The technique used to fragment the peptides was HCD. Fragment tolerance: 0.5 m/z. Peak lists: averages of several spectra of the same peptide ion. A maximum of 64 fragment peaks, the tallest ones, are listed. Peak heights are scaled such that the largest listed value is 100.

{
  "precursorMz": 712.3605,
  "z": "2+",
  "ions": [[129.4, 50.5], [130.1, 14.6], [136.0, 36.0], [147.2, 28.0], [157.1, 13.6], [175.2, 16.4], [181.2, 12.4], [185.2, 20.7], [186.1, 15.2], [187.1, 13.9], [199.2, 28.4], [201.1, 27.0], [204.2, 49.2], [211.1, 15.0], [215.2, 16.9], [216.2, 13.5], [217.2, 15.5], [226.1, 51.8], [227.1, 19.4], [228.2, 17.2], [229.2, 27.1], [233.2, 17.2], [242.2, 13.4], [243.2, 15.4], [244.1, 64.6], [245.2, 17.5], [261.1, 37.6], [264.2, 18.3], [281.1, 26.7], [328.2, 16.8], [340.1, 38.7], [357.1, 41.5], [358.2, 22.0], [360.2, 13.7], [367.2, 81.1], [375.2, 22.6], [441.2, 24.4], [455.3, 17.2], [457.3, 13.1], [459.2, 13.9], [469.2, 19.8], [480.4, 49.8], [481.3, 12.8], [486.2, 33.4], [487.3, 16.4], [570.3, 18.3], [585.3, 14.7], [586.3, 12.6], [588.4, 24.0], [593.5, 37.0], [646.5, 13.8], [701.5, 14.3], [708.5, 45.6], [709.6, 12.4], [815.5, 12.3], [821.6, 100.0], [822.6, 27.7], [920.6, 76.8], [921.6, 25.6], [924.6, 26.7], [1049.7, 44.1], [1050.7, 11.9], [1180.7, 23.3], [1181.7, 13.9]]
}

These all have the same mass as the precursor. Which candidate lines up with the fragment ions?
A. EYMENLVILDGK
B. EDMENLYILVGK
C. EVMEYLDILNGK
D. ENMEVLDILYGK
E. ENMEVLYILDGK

The answer is D, ENMEVLDILYGK.

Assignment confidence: secure, 99%
Annotation: 147.2 (y(1)); 204.2 (y(2)); 367.2 (y(3)); 480.4 (y(4)); 593.5 (y(5)); 708.5 (y(6)); 821.6 (y(7)); 920.6 (y(8)); 1049.7 (y(9)); 1180.7 (y(10)); 244.1 (b(2)); 375.2 (b(3)); 226.1 (b(2)-H2O); 357.1 (b(3)-H2O); 486.2 (b(4)-H2O); 585.3 (b(5)-H2O); 136.0 (Imm-Y); 481.3 (y(4) iso1); 709.6 (y(6) iso1); 822.6 (y(7) iso1); 921.6 (y(8) iso1); 1050.7 (y(9) iso1); 1181.7 (y(10) iso1)